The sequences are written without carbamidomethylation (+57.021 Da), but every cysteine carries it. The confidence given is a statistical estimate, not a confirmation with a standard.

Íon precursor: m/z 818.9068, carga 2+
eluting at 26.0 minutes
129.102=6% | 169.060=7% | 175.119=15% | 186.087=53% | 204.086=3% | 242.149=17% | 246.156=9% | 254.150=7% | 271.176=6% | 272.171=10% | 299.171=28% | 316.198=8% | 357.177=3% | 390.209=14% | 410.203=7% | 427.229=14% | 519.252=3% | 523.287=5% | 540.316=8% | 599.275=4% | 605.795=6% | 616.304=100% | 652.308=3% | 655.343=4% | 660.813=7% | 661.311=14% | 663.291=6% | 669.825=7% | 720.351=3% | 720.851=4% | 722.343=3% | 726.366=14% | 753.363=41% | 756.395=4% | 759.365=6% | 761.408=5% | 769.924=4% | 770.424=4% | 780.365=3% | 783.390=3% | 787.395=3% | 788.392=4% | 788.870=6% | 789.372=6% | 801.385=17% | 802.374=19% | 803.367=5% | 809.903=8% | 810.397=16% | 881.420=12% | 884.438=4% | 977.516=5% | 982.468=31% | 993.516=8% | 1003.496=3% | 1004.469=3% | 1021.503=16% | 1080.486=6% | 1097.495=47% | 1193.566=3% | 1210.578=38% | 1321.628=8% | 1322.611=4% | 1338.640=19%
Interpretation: ANIQLDTQHPESQR
Estimated confidence: 99%
PTMs: none
Chemical formula: C67H109N23O25
Explained intensity: 78%
Fragment matches:
m/z 169.060: b2-NH3
m/z 175.119: y1
m/z 186.087: b2
m/z 242.149: internal IQ
m/z 271.176: a3
m/z 299.171: b3
m/z 357.177: internal QLD
m/z 390.209: y3
m/z 410.203: b4-NH3
m/z 427.229: b4
m/z 519.252: y4
m/z 523.287: b5-NH3
m/z 540.316: b5
m/z 599.275: y5-NH3
m/z 605.795: y10++
m/z 616.304: y5
m/z 655.343: b6
m/z 660.813: y11-H2O++
m/z 661.311: y11-NH3++
m/z 669.825: y11++
m/z 726.366: y12++
m/z 753.363: y6
m/z 756.395: b7
m/z 783.390: y13++
m/z 809.903: prec-H2O++
m/z 810.397: prec-NH3++
m/z 881.420: y7
m/z 884.438: b8
m/z 982.468: y8
m/z 993.516: a9
m/z 1003.496: b9-H2O
m/z 1004.469: b9-NH3
m/z 1021.503: b9
m/z 1097.495: y9
m/z 1210.578: y10
m/z 1338.640: y11

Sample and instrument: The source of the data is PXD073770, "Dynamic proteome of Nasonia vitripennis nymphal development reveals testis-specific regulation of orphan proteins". Sample: Nasonia vitripennis. Cleavage enzyme: trypsin. Source instrument: Q Exactive HF.